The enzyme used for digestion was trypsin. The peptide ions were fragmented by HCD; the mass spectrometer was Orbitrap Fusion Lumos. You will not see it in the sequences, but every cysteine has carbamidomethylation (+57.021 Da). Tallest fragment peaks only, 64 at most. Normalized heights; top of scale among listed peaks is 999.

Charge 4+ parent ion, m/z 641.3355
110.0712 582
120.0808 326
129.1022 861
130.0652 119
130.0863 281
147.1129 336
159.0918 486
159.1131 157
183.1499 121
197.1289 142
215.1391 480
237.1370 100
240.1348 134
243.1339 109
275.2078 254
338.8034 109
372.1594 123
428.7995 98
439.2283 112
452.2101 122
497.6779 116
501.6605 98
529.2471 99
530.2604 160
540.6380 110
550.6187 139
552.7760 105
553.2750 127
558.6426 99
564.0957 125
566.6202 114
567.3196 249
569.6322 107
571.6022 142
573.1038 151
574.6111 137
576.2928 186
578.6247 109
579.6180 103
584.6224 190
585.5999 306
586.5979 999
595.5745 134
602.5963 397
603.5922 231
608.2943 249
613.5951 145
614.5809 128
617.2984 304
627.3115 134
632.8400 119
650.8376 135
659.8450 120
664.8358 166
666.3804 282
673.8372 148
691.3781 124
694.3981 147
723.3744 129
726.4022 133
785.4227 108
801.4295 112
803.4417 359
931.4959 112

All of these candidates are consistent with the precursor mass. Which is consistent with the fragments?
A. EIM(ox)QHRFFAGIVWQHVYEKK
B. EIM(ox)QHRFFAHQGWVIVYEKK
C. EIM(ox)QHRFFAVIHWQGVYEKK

Candidate A: EIM(ox)QHRFFAGIVWQHVYEKK. Number of matched b and y ions: 11 for A, 6 for B and 6 for C.

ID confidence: confident, 99%
Peak assignments:
110.0712,immonium H
120.0808,immonium F
129.1022,y1-18
130.0863,y1-17
147.1129,y1
159.0918,immonium W
215.1391,a2
237.1370,internal-HV
243.1339,b2
275.2078,y2
372.1594,b3-18
553.2750,b8^2
567.3196,y4
608.2943,b10-18^2
617.2984,b10^2
664.8358,b11-18^2
666.3804,y5
673.8372,b11^2
723.3744,b12^2
785.4227,y6-18
803.4417,y6
931.4959,y7